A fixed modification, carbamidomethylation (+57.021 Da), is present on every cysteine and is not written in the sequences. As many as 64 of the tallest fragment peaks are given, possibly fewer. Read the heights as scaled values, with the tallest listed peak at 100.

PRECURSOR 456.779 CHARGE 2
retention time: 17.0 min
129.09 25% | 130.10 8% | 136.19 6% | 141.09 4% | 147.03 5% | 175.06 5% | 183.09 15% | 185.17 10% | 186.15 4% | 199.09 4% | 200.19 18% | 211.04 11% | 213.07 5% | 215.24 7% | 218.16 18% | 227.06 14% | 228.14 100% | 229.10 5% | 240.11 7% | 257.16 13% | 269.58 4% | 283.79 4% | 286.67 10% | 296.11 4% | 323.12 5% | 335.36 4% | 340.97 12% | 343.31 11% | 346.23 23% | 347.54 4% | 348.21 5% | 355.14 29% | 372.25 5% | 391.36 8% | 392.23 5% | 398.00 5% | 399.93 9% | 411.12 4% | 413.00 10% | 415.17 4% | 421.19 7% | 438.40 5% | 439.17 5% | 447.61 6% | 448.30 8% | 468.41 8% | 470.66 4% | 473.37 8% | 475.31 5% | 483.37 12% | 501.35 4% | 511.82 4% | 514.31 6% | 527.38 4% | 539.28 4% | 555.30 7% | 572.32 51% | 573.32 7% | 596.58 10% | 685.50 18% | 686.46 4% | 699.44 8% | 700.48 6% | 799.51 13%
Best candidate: LNLPEKKA, probability 99%
Modifications: none
Molecular formula: C41H73N11O12
Backbone bonds with an ion: 6 of 7
From protein: Aspartate--tRNA(Asp/Asn) ligase (aspS, B7KN33)
Protein positions: 597-604
Species: Methylorubrum extorquens
Matched peaks:
129.09 25% (?) | 130.10 8% (?) | 136.19 6% (?) | 141.09 4% (?) | 147.03 5% (?) | 175.06 5% (?) | 183.09 15% (?) | 185.17 10% (?) | 186.15 4% (?) | 199.09 4% (?) | 200.19 18% (a2 or y2-H2O) | 211.04 11% (b2-NH3) | 213.07 5% (?) | 215.24 7% (?) | 218.16 18% (y2) | 227.06 14% (?) | 228.14 100% (b2) | 229.10 5% (?) | 240.11 7% (?) | 257.16 13% (?) | 269.58 4% (?) | 283.79 4% (?) | 286.67 10% (y5²⁺) | 296.11 4% (?) | 323.12 5% (b3-H2O) | 335.36 4% (?) | 340.97 12% (?) | 343.31 11% (y6²⁺) | 346.23 23% (y3) | 347.54 4% (?) | 348.21 5% (?) | 355.14 29% (?) | 372.25 5% (?) | 391.36 8% (?) | 392.23 5% (?) | 398.00 5% (?) | 399.93 9% (?) | 411.12 4% (?) | 413.00 10% (?) | 415.17 4% (?) | 421.19 7% (b4-NH3) | 438.40 5% (b4) | 439.17 5% (?) | 447.61 6% (?) | 448.30 8% (?) | 468.41 8% (?) | 470.66 4% (?) | 473.37 8% (?) | 475.31 5% (y4) | 483.37 12% (?) | 501.35 4% (?) | 511.82 4% (?) | 514.31 6% (?) | 527.38 4% (?) | 539.28 4% (a5) | 555.30 7% (y5-NH3) | 572.32 51% (y5) | 573.32 7% (y5+i) | 596.58 10% (?) | 685.50 18% (y6) | 686.46 4% (y6+i) | 699.44 8% (?) | 700.48 6% (?) | 799.51 13% (y7)

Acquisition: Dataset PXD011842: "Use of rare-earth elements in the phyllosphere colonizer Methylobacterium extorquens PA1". Derived from Methylorubrum extorquens PA1. For digestion, trypsin was used. Instrument and fragmentation method: Orbitrap Fusion, HCD. Fragment masses are of low resolution, good to about 0.5 m/z.